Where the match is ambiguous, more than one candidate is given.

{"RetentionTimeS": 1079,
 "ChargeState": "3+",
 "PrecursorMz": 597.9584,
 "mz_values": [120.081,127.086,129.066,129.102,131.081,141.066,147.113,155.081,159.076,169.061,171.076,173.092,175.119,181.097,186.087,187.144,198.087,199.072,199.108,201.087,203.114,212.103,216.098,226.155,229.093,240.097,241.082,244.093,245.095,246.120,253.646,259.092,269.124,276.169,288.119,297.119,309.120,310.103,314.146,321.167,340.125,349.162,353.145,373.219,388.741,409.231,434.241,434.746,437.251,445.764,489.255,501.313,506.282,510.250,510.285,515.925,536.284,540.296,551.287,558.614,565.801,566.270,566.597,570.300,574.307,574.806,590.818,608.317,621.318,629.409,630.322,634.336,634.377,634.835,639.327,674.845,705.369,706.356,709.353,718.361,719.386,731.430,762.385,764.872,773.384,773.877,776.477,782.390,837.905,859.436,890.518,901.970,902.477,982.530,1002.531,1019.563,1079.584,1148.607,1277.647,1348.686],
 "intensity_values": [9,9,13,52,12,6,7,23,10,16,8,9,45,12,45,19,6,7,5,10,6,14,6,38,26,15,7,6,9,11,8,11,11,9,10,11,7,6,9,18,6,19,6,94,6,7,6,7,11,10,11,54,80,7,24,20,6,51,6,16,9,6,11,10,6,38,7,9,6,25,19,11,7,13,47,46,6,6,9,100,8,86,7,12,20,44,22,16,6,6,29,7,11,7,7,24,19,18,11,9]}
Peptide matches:
1. [Carbamyl]-GQQSAEEENFKKPTR: 0.99
Matched intensity: 53%; From protein: Mortality factor 4-like protein 2 (MORF4L2, Q15014); Position in protein: 12-26; Protein's organism: Homo sapiens; Measured neutral mass: 1790.853 Da
Fragment assignments: 175.119 is y1; 276.169 is y2; 373.219 is y3; 501.313 is y4; 629.409 is y5; 776.477 is y6; 388.741 is y6++; 890.518 is y7; 445.764 is y7++; 1019.563 is y8; 510.285 is y8++; 1148.607 is y9; 574.806 is y9++; 1277.647 is y10; 639.327 is y10++; 1348.686 is y11; 674.845 is y11++; 718.361 is y12++; 782.390 is y13++; 229.093 is b2; 437.251 is y7-NH3++; 1002.531 is y8-NH3; 565.801 is y9-H2O++; 630.322 is y10-H2O++; 709.353 is y12-H2O++; 773.384 is y13-H2O++; 773.877 is y13-NH3++; 837.905 is y14-NH3++; 340.125 is b3-NH3; 131.081 is internal SA-CO; 141.066 is internal SA-H2O; 159.076 is internal SA; 173.092 is internal AE-CO; 181.097 is internal PT-H2O; 198.087 is internal QS-H2O; 199.108 is internal PT; 201.087 is internal AE; 216.098 is internal QS; 226.155 is internal KP; 241.082 is internal EE-H2O; 244.093 is internal EN; 259.092 is internal EE; 288.119 is internal SAE; 120.081 is Imm-F

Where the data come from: Species of origin: Homo sapiens. Sample conditions: clinical group: histologically normal; time: fetal; material: testis; extract: basic reversed-phase peptide fractionation; method: basic reversed-phase fractionation, LTQ Orbitrap Elite; fraction: 02. Proteins were subjected to digestion with trypsin. The experiment used HCD for fragmentation.